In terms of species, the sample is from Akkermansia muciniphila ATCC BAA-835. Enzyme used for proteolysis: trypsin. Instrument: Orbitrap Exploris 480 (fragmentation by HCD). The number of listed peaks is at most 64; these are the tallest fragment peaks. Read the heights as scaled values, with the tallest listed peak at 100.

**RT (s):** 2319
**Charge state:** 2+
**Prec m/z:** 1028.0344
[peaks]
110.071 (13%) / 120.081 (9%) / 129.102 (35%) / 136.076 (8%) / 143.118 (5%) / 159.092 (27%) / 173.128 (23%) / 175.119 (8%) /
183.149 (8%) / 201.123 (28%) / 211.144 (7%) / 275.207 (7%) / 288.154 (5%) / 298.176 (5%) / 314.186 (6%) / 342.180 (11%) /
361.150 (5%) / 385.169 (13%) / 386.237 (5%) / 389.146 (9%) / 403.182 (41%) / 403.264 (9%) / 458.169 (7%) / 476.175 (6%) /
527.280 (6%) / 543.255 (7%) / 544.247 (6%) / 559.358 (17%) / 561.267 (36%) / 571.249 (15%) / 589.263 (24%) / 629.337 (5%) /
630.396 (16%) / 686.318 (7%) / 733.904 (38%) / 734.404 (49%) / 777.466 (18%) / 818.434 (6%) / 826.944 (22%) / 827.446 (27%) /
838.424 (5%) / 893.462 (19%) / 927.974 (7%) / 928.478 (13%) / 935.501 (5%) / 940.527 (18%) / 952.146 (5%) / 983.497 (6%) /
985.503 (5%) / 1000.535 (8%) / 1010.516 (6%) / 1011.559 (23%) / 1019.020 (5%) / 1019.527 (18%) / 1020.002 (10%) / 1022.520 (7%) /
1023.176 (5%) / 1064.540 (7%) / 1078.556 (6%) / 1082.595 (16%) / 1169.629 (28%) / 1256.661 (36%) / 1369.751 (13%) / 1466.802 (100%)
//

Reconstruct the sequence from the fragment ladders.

The neutral mass of the precursor (m/z 1028.0344, 2+) is 2054.054 Da.

y ions: C-terminus first, starting mass water plus a proton (19.018):
y2 275.207: +256.189 = possibly K + K
y3 403.264: +128.057 = Q
y? 559.358: +156.094 = a gap that could be R, or G + V
y? 630.396: +71.038 = A
y? 777.466: +147.070 = F
y? 940.527: +163.061 = Y
y? 1011.559: +71.032 = A
y? 1082.595: +71.036 = A
y? 1169.629: +87.034 = S
y? 1256.661: +87.032 = S
y? 1369.751: +113.090 = L/I
y? 1466.802: +97.051 = P
Difference between MH+ and the last y ion: 588.26 = an unresolved gap

b series read N-terminus first; origin at a proton (1.007):
b2 201.123: +200.116 = a gap that could be L/I + S, or T + V
b3 288.154: +87.031 = S
b4 403.182: +115.028 = D
b5 589.263: +186.081 = W
b6 686.318: +97.055 = P

Together the steps give <200.116>SDWPLSSAAYFA<156.094>Q<256.189>, with each open stretch written as its mass. L stands for leucine or isoleucine, which have the same mass.

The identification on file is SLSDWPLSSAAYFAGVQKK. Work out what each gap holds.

SL accounts for the 200.116 gap (calc. 200.116).
GV accounts for the 156.094 gap (calc. 156.090).
KK accounts for the 256.189 gap (calc. 256.190).
The whole peptide comes to 2054.047 Da, against 2054.054 measured.

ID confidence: 99%
What each peak is:
ion	m/z
immonium F	120.081
y1-H2O	129.102
immonium Y	136.076
immonium W	159.092
a2	173.128
internal-PL-CO	183.149
b2	201.123
internal-PL	211.144
y2	275.207
b3	288.154
internal-PLS	298.176
b4-H2O	385.169
y3-NH3	386.237
internal-SDW	389.146
b4	403.182
y3	403.264
internal-PLSSAA	527.280
y5	559.358
a5	561.267
b5-H2O	571.249
b5	589.263
y6	630.396
b6	686.318
y14(2+)	733.904
y14(2+) iso1	734.404
y7	777.466
y15-NH3(2+)	818.434
y15(2+)	826.944
y15(2+) iso1	827.446
y17(2+)	927.974
y17(2+) iso1	928.478
y8	940.527
y9	1011.559
prec-H2O(2+)	1019.020
prec-NH3(2+)	1019.527
y10	1082.595
y11	1169.629
y12	1256.661
y13	1369.751
y14	1466.802